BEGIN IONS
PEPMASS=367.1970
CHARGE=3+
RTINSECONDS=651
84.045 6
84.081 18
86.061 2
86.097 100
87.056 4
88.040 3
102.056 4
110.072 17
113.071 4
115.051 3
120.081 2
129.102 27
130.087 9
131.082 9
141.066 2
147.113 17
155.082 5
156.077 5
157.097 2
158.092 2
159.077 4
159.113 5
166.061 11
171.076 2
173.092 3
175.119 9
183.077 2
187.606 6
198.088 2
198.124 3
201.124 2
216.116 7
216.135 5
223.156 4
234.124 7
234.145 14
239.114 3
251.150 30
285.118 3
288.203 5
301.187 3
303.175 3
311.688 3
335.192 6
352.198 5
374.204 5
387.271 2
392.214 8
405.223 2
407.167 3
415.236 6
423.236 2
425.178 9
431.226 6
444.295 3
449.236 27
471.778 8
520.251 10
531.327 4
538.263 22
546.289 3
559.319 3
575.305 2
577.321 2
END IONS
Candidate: IHTADIGGTSK
Confidence in the match: high
Modified residues: none
Monoisotopic mass: 1098.5669 Da
Explained intensity: 76%
Bonds covered: 9 of 10
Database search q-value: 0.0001
Measured neutral mass: 1098.569 Da
Order taken from the database: I1-H2
Ions assigned:
ion	m/z
imm K-NH3	84.081
imm L/I	86.097
internal GG-CO	87.056
imm D	88.040
imm H	110.072
internal GG	115.051
y1-H2O	129.102
y1-NH3	130.087
internal GT-CO	131.082
internal GT-H2O	141.066
y1	147.113
internal TA-H2O	155.082
internal GT	159.077
internal TA	173.092
y4-H2O 2+	187.606
y5-H2O 2+	216.116
y2-H2O	216.135
a2	223.156
y2	234.145
internal HT	239.114
b2	251.150
y3	335.192
b3	352.198
y4-H2O	374.204
y4	392.214
b4-H2O	405.223
b4	423.236
internal HTAD	425.178
y5-H2O	431.226
y5	449.236
b5-H2O	520.251
b5	538.263

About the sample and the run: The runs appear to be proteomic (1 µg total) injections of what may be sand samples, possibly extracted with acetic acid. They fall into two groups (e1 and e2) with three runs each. The sample was digested using trypsin. Acquired with HCD fragmentation.